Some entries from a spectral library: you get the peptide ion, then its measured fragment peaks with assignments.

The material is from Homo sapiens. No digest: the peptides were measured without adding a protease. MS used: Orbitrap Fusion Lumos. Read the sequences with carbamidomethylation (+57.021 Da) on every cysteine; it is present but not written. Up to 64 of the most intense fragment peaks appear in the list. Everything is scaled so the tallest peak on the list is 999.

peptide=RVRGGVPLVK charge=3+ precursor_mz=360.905
110.071	19	?
112.087	13	imm. R-NH3
120.080	21	b2-NH3(2+)
129.102	182	y1-H2O
130.086	157	y1-NH3
147.113	174	y1
157.108	11	?
157.133	15	?
173.128	11	?
183.148	19	internal-PL-CO
211.144	16	internal-PL
235.184	39	?
238.154	19	?
246.180	33	y2
249.181	27	?
249.665	13	?
254.161	36	?
256.164	63	?
263.664	14	b5(2+)
278.183	38	?
290.687	11	?
292.655	26	?
305.200	24	?
329.145	23	?
339.729	36	?
340.714	11	?
349.727	16	?
353.210	25	b7-NH3(2+)
353.726	11	?
355.210	14	?
371.238	11	?
383.202	12	?
384.270	56	?
395.756	26	?
413.250	15	?
417.774	39	?
422.256	15	?
442.277	14	?
469.360	39	?
470.271	19	?
483.876	11	?
487.248	10	?
497.318	42	?
497.356	30	?
504.818	22	?
509.295	25	b5-NH3
566.339	18	?
580.366	19	?
597.394	186	a6
608.364	66	b6-NH3
625.387	514	b6
694.444	50	a7
722.438	388	b7
790.505	14	?
807.531	999	a8
818.501	34	b8-NH3
835.525	808	b8
906.596	139	a9
934.590	94	b9
951.599	35	?
980.567	93	?
990.089	18	?
1069.563	15	?
1080.707	100	?
P(correct): 99%

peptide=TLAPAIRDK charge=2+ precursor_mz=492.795
104.071	36	?
122.081	100	?
129.102	180	y1-H2O
131.081	10	?
134.081	22	?
136.076	43	?
141.102	17	internal-AP-CO
143.118	37	?
147.113	14	y1
159.076	13	?
159.112	13	?
169.097	15	internal-AP
171.113	11	?
173.092	11	?
173.128	16	?
187.144	265	a2
189.123	17	?
200.139	10	?
215.139	290	b2
216.098	14	?
226.155	25	?
259.164	12	?
283.143	12	?
286.176	59	b3
335.112	14	?
353.122	34	?
363.680	11	?
407.746	28	?
446.236	14	?
474.194	23	?
486.594	14	?
487.297	18	?
517.272	32	?
531.324	26	y4
553.306	11	internal-PAIRD
566.279	10	?
571.319	44	?
602.362	78	y5
642.354	15	?
664.341	39	?
682.389	14	y6-NH3
699.414	999	y6
726.352	41	?
770.451	679	y7
797.389	25	?
813.483	142	?
827.406	33	?
854.412	28	?
883.533	23	y8
887.414	10	?
984.586	227	p
P(correct): 99%

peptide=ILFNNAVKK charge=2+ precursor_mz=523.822
110.071	15	?
120.081	18	imm. F
129.102	47	y1-H2O
147.113	28	y1
169.133	10	?
173.128	22	?
199.180	260	a2
201.123	16	?
227.175	142	b2
233.164	11	?
254.149	10	?
275.207	35	y2
374.275	13	y3
407.680	10	?
443.217	13	?
445.313	10	y4
447.198	20	internal-FNNA
457.216	13	?
466.285	13	?
546.267	27	?
559.356	29	y5
661.398	29	?
673.399	138	y6
700.295	14	?
717.302	17	?
718.304	19	?
733.417	34	?
774.481	25	?
799.467	12	?
802.457	13	?
803.441	62	y7-NH3
815.357	46	?
820.466	999	y7
846.503	76	?
866.561	14	?
886.430	80	?
908.461	12	?
914.424	84	?
916.527	27	y8-NH3
918.538	11	?
930.560	62	?
933.550	525	y8
981.588	25	?
1029.610	29	?
1045.516	120	?
1046.632	979	p
P(correct): 99%

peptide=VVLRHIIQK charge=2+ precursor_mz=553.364
110.071	11	imm. H
129.102	76	y1-H2O
147.113	23	y1
171.149	13	a2
257.160	22	y2-H2O
258.144	32	y2-NH3
275.171	36	y2
359.738	16	b6(2+)
388.255	17	y3
503.830	13	y8(2+)
544.358	13	p-H2O(2+)
605.389	29	b5
690.477	10	a6
718.471	63	b6
803.562	18	a7
831.557	170	b7
907.583	49	y7
959.617	149	b8
974.483	25	?
977.622	25	?
992.560	40	?
1005.482	17	?
1041.576	13	?
1069.650	20	?
1087.563	18	?
1088.703	54	?
1105.642	547	?
1105.720	999	p
P(correct): 99%

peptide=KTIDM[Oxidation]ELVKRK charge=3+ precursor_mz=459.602
110.071	33	?
129.102	999	y1-H2O
130.086	41	y1-NH3
136.075	51	?
143.118	39	?
147.112	68	y1
187.144	128	?
197.128	38	?
200.139	33	?
215.139	41	?
226.155	119	?
297.191	30	?
303.213	53	y2
322.233	49	y5(2+)
328.234	32	?
374.722	33	?
388.684	30	?
396.191	37	?
415.195	42	?
425.575	47	?
431.309	103	y3
432.266	57	?
453.600	51	p-H2O(3+)
457.855	53	?
496.324	41	?
502.322	60	?
517.947	30	?
527.548	35	?
530.378	171	y4
542.328	81	?
542.832	117	?
561.305	35	?
564.529	34	?
574.487	39	?
583.846	39	?
584.347	67	?
597.843	57	?
623.347	34	?
624.851	354	y10(2+)
629.844	67	?
643.460	113	y5
685.344	36	?
734.339	50	b6
749.446	36	?
772.503	49	y6
847.425	96	b7
855.539	41	y7-CH4SO
857.553	80	?
896.829	63	?
906.474	35	?
970.566	272	y8-CH4SO
1034.566	407	y8
1068.251	35	?
1104.820	39	?
1132.671	40	?
1147.648	188	y9
1184.697	453	y10-CH4SO
1230.680	129	b10
1249.700	930	?
1262.710	341	?
1295.769	424	?
1312.790	199	?
1359.768	738	?
1377.791	919	?
P(correct): 99%